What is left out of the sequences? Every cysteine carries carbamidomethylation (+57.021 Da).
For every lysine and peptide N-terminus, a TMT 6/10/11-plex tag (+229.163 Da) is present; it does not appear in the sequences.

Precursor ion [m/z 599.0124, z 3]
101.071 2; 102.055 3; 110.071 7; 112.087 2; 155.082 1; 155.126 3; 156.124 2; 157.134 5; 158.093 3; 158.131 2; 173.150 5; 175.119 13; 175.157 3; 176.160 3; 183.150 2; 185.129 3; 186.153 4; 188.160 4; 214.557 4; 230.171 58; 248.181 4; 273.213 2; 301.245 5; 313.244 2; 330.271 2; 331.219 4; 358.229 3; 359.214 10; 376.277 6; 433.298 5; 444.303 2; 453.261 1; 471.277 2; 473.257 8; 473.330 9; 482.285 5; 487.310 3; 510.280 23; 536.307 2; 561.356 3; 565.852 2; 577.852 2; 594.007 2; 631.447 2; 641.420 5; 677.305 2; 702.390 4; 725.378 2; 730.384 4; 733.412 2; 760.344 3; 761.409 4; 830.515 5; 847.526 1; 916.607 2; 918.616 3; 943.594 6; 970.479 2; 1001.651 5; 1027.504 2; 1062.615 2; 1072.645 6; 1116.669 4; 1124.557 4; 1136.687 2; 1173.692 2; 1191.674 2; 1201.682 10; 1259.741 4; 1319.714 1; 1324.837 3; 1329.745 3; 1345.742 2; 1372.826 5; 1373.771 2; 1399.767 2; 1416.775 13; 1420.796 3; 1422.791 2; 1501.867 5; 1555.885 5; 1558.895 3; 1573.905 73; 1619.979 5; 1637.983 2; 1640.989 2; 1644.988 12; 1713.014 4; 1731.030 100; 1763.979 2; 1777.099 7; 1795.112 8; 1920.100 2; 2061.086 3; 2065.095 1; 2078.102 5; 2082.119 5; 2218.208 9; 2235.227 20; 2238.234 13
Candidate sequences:
* EIEEM[Oxidation]KQGK (90%)
Modified residues: oxidation on M5
Chemical formula: C69[13C]12H138N15[15N]3O24S
Theoretical neutral mass: 1794.0166 Da
Intensity explained: 18%
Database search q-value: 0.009
Protein's organism: Homo sapiens
Observed mass: 1794.015 Da
Residues whose order the peaks leave open: I2-E4
Peak assignments: 101.07 is immonium Q, 102.06 is immonium E, 230.17 is intact tag, 331.22 is a1, 359.21 is b1, 376.28 is y1, 433.30 is y2, 444.30 is a2, 561.36 is y3, 702.39 is a4, 730.38 is b4, 918.62 is y4, 1001.65 is y5-CH4SO, 1259.74 is y7-CH4SO, 1372.83 is y8-CH4SO

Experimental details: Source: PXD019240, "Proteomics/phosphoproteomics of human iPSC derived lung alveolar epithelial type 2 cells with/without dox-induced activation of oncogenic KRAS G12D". The sample was obtained from Homo sapiens. Experimental condition: strain: iPSC line with NKX2-1 GFP and SFTPC tdTomato reporters; material: iPSC-derived alveolar epithelial type 2 cells; genotype: doxycycline-inducible KRAS G12D in AAVS1; extract: whole proteome; tmt mix: doxycycline vs vehicle. The proteins had been digested by trypsin. The instrument used was Q Exactive HF-X. Peaks come from MaxQuant's processed lists, in which most multiply charged fragments are given as 1+.